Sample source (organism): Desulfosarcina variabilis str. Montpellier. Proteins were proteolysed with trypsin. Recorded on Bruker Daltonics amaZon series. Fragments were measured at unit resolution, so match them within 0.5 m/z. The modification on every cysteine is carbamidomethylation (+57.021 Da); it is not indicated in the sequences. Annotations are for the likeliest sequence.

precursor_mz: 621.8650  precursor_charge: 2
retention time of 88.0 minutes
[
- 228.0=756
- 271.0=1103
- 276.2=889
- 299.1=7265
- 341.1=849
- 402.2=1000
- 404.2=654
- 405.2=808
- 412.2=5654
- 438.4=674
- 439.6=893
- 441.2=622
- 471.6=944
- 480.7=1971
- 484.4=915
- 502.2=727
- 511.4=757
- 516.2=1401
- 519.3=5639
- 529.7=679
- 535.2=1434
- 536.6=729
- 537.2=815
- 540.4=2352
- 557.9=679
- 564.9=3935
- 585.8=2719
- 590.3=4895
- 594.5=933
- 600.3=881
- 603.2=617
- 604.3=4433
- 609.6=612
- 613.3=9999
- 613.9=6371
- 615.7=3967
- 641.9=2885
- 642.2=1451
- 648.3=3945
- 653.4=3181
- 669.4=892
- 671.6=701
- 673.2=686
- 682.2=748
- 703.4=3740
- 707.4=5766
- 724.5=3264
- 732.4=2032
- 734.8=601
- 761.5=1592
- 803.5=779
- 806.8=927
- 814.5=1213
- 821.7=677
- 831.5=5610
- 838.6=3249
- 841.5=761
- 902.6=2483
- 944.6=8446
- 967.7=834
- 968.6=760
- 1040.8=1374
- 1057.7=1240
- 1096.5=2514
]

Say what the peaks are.
276.2: y2+, 405.2: y3+, 519.3: y4+, 590.3: y5+, 703.4: y6+, 831.5: y7+, 557.9: y10++, 412.2: b4+, 540.4: b5+, 653.4: b6+, 724.5: b7+, 838.6: b8+, 484.4: b9++, 1096.5: b10+, 502.2: y4-NH3+, 814.5: y7-NH3+, 613.3: prec-H2O++

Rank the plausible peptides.
  KALVQIANEEK, 0.95

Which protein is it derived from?
Sulfurtransferase (DSCO28_50070, A0A5K7ZWF3, Desulfosarcina ovata), residues 253 to 263.

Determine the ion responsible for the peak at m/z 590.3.
The ion y5+ accounts for m/z 590.3: the last 5 residues (ANEEK), charge 1+.

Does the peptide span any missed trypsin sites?
The count is 1, after K1.

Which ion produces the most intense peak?
The ion at m/z 613.3 is prec-H2O++, corresponding to the whole peptide after loss of water.